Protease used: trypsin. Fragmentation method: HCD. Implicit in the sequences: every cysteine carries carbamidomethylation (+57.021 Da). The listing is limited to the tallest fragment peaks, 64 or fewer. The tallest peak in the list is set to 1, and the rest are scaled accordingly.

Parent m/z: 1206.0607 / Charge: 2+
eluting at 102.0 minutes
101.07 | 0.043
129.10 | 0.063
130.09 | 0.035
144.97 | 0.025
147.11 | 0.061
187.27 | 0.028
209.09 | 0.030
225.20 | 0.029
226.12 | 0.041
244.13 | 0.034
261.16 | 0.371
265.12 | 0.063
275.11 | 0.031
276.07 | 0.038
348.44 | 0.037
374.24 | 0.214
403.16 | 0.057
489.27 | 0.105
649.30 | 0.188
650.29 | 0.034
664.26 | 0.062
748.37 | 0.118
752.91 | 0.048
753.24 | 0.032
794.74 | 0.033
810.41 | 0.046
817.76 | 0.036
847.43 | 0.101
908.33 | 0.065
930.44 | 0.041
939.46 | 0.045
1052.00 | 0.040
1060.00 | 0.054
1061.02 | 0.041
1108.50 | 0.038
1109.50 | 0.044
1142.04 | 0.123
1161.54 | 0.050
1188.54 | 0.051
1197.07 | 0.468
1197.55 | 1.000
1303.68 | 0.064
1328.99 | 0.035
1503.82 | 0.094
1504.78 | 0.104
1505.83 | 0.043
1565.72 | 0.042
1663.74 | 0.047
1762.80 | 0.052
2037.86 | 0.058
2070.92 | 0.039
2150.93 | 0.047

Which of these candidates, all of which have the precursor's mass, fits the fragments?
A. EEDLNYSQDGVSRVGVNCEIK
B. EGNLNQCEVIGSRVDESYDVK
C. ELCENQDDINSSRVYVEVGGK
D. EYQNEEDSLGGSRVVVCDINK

D fits best. Ion matches (b and y): 1 for A, 2 for B, 5 for C and 16 for D.

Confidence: high
Matched peaks: 147.11 = y1; 261.16 = y2; 374.24 = y3; 489.27 = y4; 649.30 = y5; 748.37 = y6; 847.43 = y7; 1303.68 = y12; 1503.82 = y14; 1060.00 = y19++; 664.26 = b5; 908.33 = b7; 1663.74 = b15; 1762.80 = b16; 2037.86 = b18; 2150.93 = b19; 129.10 = y1-H2O; 130.09 = y1-NH3; 244.13 = y2-NH3; 930.44 = y17-NH3++; 275.11 = b2-H2O; 403.16 = b3-H2O; 265.12 = a2; 1197.07 = p-H2O++; 1197.55 = p-NH3++; 276.07 = internal-CD; 101.07 = Q immonium